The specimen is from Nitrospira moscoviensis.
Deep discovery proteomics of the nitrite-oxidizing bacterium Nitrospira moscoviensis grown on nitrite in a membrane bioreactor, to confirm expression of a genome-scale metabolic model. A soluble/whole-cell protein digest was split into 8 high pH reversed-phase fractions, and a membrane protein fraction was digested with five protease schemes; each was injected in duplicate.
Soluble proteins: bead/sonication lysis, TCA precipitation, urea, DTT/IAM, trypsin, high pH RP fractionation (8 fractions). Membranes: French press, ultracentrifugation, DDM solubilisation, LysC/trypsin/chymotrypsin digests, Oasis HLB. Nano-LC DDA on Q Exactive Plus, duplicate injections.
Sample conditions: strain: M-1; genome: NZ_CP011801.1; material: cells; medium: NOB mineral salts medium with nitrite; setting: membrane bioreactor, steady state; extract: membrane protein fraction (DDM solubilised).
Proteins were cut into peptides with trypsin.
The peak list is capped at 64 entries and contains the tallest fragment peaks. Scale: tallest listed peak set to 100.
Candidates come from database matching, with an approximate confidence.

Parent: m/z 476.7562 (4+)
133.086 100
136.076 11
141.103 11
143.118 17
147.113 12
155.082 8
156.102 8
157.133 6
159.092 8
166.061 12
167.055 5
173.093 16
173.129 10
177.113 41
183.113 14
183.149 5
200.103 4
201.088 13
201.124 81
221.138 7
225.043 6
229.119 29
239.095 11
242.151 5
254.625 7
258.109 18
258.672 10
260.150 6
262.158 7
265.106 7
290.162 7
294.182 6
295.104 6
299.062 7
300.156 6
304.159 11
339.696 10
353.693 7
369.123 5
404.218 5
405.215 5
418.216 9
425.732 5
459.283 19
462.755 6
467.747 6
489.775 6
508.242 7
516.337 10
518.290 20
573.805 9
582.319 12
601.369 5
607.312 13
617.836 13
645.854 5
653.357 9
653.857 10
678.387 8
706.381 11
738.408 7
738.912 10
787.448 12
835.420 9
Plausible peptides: not identified
Precursor neutral mass: 1902.996 Da